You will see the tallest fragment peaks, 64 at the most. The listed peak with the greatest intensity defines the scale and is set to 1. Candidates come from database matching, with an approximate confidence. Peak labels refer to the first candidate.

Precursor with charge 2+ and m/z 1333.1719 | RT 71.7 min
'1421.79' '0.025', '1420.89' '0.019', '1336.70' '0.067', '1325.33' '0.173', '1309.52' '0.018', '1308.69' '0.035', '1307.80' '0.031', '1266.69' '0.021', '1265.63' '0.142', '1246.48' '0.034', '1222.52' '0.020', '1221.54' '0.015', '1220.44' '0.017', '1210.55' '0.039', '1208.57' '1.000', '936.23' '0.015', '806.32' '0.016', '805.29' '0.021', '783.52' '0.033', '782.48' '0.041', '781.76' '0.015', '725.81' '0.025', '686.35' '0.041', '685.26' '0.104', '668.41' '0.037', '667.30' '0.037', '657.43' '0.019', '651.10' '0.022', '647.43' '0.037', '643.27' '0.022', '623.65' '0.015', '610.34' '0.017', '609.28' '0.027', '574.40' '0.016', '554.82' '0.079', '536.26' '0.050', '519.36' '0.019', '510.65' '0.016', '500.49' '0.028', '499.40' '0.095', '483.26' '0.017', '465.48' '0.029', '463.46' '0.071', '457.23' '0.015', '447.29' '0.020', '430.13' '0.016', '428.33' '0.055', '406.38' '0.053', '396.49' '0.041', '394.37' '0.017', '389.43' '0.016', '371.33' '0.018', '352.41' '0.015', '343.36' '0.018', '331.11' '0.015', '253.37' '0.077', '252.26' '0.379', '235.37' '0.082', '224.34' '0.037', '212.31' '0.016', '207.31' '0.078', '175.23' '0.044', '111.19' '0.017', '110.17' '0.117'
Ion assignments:
- y1, 175.23
- a2, 224.34
- b2-NH3, 235.37
- b2, 252.26
- y3, 371.33
- b4, 406.38
- y4, 428.33
- b5, 463.46
- y5, 499.40
- y5+i, 500.49
- b7, 647.43
- y8, 782.48
- y12, 1307.80
Matches:
#1 HNPGGPSSAMPLVLSYFQGPEAGPVR, very high
Mods: none
Elemental formula: C119H181N33O35S
Backbone bonds with an ion: 10 of 25
Source protein: Retinol-binding protein 3 (Rbp3, P49194)
Protein's organism: Mus musculus
Observed mass: 2664.329 Da
Residues whose order the peaks leave open: H1-N2, P3-G4, P6-S7, S8-L14, S15-Q18, G19-E21, P24-V25

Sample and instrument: The study's record names Homo sapiens and Mus musculus. Retinas lysed in urea buffer, FASP trypsin digestion, C18 desalting; TiO2 phosphopeptide enrichment for phospho runs. Nano-LC on 50 cm PepMap C18, Orbitrap Fusion Lumos, data-dependent stepped HCD, label-free quantification. Conditions of this sample: genotype: Abca4-/-Rdh8-/- double knockout; material: retina. Protease for the digest: trypsin. Recorded with HCD fragmentation (instrument: Orbitrap Fusion Lumos). The fragment scans are low resolution (about ±0.5 m/z).